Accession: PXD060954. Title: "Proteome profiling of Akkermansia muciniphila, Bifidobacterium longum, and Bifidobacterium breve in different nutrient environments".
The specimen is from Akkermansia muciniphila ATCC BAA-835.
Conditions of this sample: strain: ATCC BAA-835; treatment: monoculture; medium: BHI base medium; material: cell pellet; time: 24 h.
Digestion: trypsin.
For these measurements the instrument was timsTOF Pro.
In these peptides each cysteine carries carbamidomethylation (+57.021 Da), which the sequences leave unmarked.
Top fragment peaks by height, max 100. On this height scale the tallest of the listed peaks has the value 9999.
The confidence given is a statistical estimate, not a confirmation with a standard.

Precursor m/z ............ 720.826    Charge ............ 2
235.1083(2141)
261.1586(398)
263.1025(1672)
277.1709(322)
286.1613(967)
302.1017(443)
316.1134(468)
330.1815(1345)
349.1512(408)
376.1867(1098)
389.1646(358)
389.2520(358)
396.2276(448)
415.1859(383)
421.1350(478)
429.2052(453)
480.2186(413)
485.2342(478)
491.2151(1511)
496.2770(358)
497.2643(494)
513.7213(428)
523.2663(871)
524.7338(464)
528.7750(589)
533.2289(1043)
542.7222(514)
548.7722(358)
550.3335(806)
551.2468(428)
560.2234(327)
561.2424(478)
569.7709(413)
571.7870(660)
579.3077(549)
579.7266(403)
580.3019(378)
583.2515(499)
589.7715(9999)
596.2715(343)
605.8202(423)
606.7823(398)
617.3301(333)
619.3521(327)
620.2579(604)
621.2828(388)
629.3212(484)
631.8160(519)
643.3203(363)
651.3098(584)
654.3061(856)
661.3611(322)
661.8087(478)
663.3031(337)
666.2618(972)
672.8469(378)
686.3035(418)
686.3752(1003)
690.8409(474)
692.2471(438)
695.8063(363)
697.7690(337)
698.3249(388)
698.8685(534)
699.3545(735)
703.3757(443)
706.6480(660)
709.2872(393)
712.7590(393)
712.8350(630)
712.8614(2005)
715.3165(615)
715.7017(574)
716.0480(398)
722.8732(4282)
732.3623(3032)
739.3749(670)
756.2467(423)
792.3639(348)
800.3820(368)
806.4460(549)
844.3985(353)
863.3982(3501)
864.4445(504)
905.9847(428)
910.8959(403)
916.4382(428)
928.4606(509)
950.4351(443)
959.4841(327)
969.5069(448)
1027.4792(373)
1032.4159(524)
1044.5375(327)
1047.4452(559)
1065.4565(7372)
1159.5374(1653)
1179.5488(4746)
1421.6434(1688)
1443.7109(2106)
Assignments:
389.25,y3
617.33,y5
732.36,y6
863.40,y7
950.44,y8
1065.46,y9
533.23,y9++
589.77,y10++
663.30,y11++
263.10,b2
376.19,b3
491.22,b4
709.29,b6
1047.45,y9-H2O
654.31,y11-H2O++
692.25,b6-NH3
235.11,a2
Candidate sequences: {"DFLN(deam)SMDNNLTR": 0.99}
Modifications: deamidation on N4 | Calculated monoisotopic mass: 1439.6351 Da | Explained intensity: 39% | Backbone bonds with an ion: 8 of 11 | Source protein: Efflux transporter, RND family, MFP subunit (Amuc_2041, B2UP80) | Precursor neutral mass: 1439.637 Da | Order not shown by the fragments: L10-R12